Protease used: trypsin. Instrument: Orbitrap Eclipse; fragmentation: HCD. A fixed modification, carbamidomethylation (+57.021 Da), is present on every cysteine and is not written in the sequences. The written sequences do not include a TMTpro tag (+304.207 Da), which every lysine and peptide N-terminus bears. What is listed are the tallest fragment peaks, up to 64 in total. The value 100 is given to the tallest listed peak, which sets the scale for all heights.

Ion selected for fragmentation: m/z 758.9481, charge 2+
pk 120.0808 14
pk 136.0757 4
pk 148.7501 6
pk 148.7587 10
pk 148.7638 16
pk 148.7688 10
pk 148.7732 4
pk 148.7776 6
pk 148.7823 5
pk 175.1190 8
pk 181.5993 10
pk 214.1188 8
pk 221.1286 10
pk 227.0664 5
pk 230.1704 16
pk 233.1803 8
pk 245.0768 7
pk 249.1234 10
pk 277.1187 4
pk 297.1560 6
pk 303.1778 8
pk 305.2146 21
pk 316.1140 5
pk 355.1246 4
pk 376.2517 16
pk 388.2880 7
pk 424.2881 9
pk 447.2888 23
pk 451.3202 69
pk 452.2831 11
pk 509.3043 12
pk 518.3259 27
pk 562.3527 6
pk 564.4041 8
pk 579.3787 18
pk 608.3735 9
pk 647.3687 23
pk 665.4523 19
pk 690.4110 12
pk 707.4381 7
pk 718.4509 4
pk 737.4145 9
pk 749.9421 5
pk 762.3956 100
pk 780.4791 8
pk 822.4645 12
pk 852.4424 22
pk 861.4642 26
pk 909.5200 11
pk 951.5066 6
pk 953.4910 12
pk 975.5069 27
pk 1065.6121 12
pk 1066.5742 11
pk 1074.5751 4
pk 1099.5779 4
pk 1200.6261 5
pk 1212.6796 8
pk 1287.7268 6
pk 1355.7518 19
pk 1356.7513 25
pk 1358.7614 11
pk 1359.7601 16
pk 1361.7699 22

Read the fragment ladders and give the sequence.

For precursor m/z 758.9481 and charge 2+: neutral mass 1515.882 Da.

y series (read from the C-terminus; start 19.018, water plus a proton):
y1 451.3202: +432.3024 = K(+304.21)
y2 564.4041: +113.0839 = L/I
y3 665.4523: +101.0482 = T
y4 780.4791: +115.0268 = D
y5 909.5200: +129.0409 = E
y 1065.6121: +156.0921 = perhaps R, or G + V (order unknown)
The last y ion falls 451.28 short of MH+, which corresponds to F with the terminal +304.21

b series (read from the N-terminus; start 1.007, a proton):
b1 452.2831: +451.2758 = F with the terminal +304.21
b2 509.3043: +57.0212 = G
b3 608.3735: +99.0692 = V
b4 737.4145: +129.0410 = E
b5 852.4424: +115.0279 = D
b6 953.4910: +101.0486 = T
b7 1066.5742: +113.0832 = L/I
Last b -> MH+ - H2O (whole peptide): 432.30 = K(+304.21)

Peptide: FGVEDTLK | calculated mass: 1515.879 Da. Caveat: nothing in these steps tells L from I.

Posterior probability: 99%
Ion assignments:
* 451.3202 = y1
* 852.4424 = b5
* 305.2146 = tag ion
* 665.4523 = y3
* 120.0808 = immonium F
* 953.4910 = b6
* 509.3043 = b2
* 1065.6121 = y7
* 452.2831 = b1
* 909.5200 = y5
* 1066.5742 = b7
* 608.3735 = b3
* 737.4145 = b4
* 424.2881 = a1
* 780.4791 = y4
* 564.4041 = y2
* 749.9421 = parent-H2O^2+